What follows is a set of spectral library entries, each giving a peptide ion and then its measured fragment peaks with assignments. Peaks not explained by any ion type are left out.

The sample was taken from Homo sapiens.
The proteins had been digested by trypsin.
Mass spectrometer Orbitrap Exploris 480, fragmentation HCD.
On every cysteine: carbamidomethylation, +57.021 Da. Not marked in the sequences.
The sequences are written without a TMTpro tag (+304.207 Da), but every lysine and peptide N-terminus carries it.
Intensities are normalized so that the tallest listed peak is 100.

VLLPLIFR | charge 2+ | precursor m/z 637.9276
[112.09, 4] [immonium R-NH3]
[120.08, 18] [immonium F]
[158.09, 13] [y1-NH3]
[175.12, 64] [y1]
[305.16, 23] [y2-NH3]
[305.21, 14] [whole tag]
[322.19, 11] [y2]
[324.23, 27] [LLP internal]
[376.29, 19] [a1]
[404.28, 42] [b1]
[418.24, 12] [y3-NH3]
[435.27, 6] [y3]
[437.31, 7] [LLPL internal]
[471.29, 4] [PLIF internal]
[517.37, 48] [b2]
[602.45, 7] [a3]
[628.38, 31] [y5-NH3]
[630.45, 100] [b3]
[645.41, 40] [y5]
[727.50, 5] [b4]
[741.46, 6] [y6-NH3]
[758.49, 19] [y6]
[812.59, 9] [a5]
[840.59, 49] [b5]
[871.57, 45] [y7]
[953.67, 8] [b6]
Est. probability: 0.99

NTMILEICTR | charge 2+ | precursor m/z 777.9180
[112.09, 11] [immonium R-NH3]
[158.09, 20] [y1-NH3]
[175.12, 100] [y1]
[259.14, 17] [y2-NH3]
[276.17, 21] [y2]
[305.21, 57] [whole tag]
[419.17, 41] [y3-NH3]
[419.26, 39] [b1]
[436.20, 25] [y3]
[520.30, 34] [b2]
[549.28, 93] [y4]
[623.35, 12] [a3]
[651.34, 73] [b3]
[678.32, 20] [y5]
[764.43, 85] [b4]
[769.41, 40] [prec-NH3^2+]
[791.40, 45] [y6]
[877.51, 59] [b5]
[904.49, 35] [y7]
[1006.55, 83] [b6]
[1035.53, 30] [y8]
[1119.64, 15] [b7]
[1136.58, 48] [y9]
Est. probability: 0.99

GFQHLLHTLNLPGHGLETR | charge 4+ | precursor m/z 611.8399
[110.07, 100] [immonium H]
[120.08, 9] [immonium F]
[175.12, 10] [y1]
[187.14, 5] [TL-CO internal]
[195.09, 5] [GH internal]
[215.14, 5] [TL internal]
[223.15, 4] [HL-CO internal]
[239.11, 5] [HT internal]
[251.15, 8] [HL internal]
[276.17, 17] [y2]
[305.21, 8] [whole tag]
[356.69, 15] [y6^2+]
[362.23, 6] [b1]
[385.20, 4] [y7^2+]
[387.71, 23] [b4^2+]
[433.73, 12] [y8^2+]
[444.26, 11] [b5^2+]
[489.28, 6] [b10^3+]
[500.80, 5] [b6^2+]
[509.30, 7] [b2]
[518.29, 4] [y4]
[569.33, 7] [b7^2+]
[575.31, 27] [y5]
[609.37, 4] [a3]
[619.85, 5] [b8^2+]
[637.36, 38] [b3]
[712.37, 8] [y6]
[714.38, 4] [y13-NH3^2+]
[724.41, 4] [b10-H2O^2+]
[733.41, 18] [b10^2+]
[746.43, 5] [a4]
[769.39, 18] [y7]
[774.42, 10] [b4]
[789.96, 8] [b11^2+]
[866.45, 48] [y8]
[887.50, 8] [b5]
[1000.59, 10] [b6]
[1093.57, 6] [y10]
[1206.65, 5] [y11]
[1307.70, 5] [y12]
Est. probability: 0.99

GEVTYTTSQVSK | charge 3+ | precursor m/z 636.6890
[136.08, 96] [immonium Y]
[305.21, 43] [whole tag]
[451.32, 98] [y1]
[491.28, 16] [b2]
[538.35, 100] [y2]
[562.35, 7] [a3]
[590.35, 40] [b3]
[673.38, 37] [b4-H2O]
[691.39, 68] [b4]
[765.48, 7] [y4]
[826.46, 7] [a5]
[836.45, 8] [b5-H2O]
[854.46, 32] [b5]
[937.49, 13] [b6-H2O]
[955.50, 14] [b6]
Est. probability: 0.99